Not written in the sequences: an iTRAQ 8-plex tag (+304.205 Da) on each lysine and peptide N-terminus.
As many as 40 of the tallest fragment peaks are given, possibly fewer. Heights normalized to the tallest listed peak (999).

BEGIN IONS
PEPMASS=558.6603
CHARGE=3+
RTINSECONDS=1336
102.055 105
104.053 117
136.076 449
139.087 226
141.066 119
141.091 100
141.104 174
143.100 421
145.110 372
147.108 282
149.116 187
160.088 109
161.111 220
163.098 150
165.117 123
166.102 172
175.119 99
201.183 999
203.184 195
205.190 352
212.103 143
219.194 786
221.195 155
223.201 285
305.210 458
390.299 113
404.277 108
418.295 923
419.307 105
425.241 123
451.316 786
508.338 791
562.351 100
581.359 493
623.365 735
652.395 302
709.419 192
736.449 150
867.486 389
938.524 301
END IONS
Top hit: IYAGTGALDGK (firm)
Modifications: only the fixed ones
Calculated monoisotopic mass: 1672.9609 Da
Share of listed intensity explained: 49%
Backbone bonds with an ion: 9 of 10
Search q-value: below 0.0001
Neutral mass: 1672.959 Da
Order not shown by the fragments: T5-G6
Fragment matches:
136.076 imm. Y
305.210 tag ion
390.299 a1
418.295 b1
451.316 y1
508.338 y2
581.359 b2
623.365 y3
652.395 b3
709.419 b4
736.449 y4
867.486 b6
938.524 b7

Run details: Taxonomy: Acanthochromis polyacanthus. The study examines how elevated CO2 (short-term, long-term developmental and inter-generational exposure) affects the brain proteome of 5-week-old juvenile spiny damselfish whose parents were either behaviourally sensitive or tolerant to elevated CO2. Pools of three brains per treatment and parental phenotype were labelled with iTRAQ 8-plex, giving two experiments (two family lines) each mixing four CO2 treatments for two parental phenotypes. The sample: material: whole brain; time: juvenile, 5 weeks old; extract: protein, tryptic peptides, SCX fractionated; mixed channels: control and elevated CO2 (short-term, long-term, inter-generational) for sensitive and tolerant parental phenotypes. Proteins were digested with trypsin. The instrument used was Q Exactive HF.